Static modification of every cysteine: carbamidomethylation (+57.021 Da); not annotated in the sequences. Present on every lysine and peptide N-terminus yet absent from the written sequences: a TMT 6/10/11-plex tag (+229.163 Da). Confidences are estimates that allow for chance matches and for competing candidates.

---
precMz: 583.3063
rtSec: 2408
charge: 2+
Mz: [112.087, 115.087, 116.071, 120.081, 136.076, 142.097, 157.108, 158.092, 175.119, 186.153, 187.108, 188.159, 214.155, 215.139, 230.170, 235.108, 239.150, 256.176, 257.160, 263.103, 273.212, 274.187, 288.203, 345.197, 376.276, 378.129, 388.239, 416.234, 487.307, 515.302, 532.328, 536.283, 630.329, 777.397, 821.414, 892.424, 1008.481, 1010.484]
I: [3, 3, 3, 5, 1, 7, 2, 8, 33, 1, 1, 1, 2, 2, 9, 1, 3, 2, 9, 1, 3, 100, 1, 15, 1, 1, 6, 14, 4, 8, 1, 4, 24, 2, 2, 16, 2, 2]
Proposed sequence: DAVDFDVR
Certainty: 99%
Mods: only the fixed ones
Calculated mass: 1164.5978 Da
Explained intensity: 88%
Bond coverage: 7 of 7
Protein match: Brefeldin A-inhibited guanine nucleotide-exchange protein 1 (Arfgef1, G3X9K3)
Position in protein: 1652-1659
Species: Mus musculus
Fragment ions:
immonium R-NH3	112.087
immonium F	120.081
y1-H2O	157.108
y1-NH3	158.092
y1	175.119
whole tag	230.170
internal-DF-CO	235.108
y2-H2O	256.176
y2-NH3	257.160
internal-DF	263.103
y2	274.187
b1	345.197
internal-DFD	378.129
a2	388.239
b2	416.234
a3	487.307
b3	515.302
y4	536.283
b4	630.329
b5	777.397
y7	821.414
b6	892.424

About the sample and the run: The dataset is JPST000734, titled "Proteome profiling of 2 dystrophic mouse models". Material from Mus musculus was analysed. Recorded for this sample: strain: C57BL/6 background; material: tibialis anterior muscle; health: mixed: healthy and Duchenne muscular dystrophy models; time: 16 weeks of age; multiplexed genotypes: wild type, mdx, mdx52 (3 mice each); fraction: IEF fraction 07. Protease: trypsin. These are HCD spectra acquired on Q Exactive.